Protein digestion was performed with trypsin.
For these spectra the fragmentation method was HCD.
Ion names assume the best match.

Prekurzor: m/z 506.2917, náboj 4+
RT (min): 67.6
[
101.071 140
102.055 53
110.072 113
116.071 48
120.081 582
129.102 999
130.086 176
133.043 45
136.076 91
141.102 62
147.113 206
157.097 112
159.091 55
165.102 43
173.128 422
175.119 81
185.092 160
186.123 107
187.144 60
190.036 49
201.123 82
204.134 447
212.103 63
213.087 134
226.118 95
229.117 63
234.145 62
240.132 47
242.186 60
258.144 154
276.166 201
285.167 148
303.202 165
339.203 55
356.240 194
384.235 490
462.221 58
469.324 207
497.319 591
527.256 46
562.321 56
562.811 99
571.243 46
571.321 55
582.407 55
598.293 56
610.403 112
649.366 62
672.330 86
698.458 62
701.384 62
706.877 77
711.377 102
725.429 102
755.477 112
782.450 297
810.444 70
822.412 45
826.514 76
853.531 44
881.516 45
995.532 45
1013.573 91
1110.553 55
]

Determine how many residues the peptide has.
19 residues.

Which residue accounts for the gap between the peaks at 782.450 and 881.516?
Difference 99.066, in line with valine (V) (residue mass 99.068).

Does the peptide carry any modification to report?
Yes (deamidation on N6).

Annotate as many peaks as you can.
y1 at 147.113, y2 at 204.134, y3 at 303.202, y10 at 1013.573, y11^2 at 571.321, y13^2 at 649.366, y14^2 at 706.877, b2 at 285.167, b3 at 384.235, b4 at 497.319, b5 at 610.403, b6 at 725.429, b7 at 782.450, b8 at 881.516, y1-18 at 129.102, y1-17 at 130.086, y2-18 at 186.123, y11-17^2 at 562.811, a3 at 356.240, a4 at 469.324, a5 at 582.407, internal PSRAD at 527.256, internal PSRADA at 598.293, imm(Q) at 101.071

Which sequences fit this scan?
1. RQVLLN(+0.98)GVQPSRADALVGK [99%]

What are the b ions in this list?
b2, b3, b4, b5, b6, b7 and b8.

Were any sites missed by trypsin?
After R1 and R12; 2 in total.

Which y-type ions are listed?
y1, y2, y3, y10, y11, y13 and y14.

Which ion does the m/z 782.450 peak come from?
For m/z 782.450, the assignment is b7: the first 7 residues (RQVLLNG), charge 1+.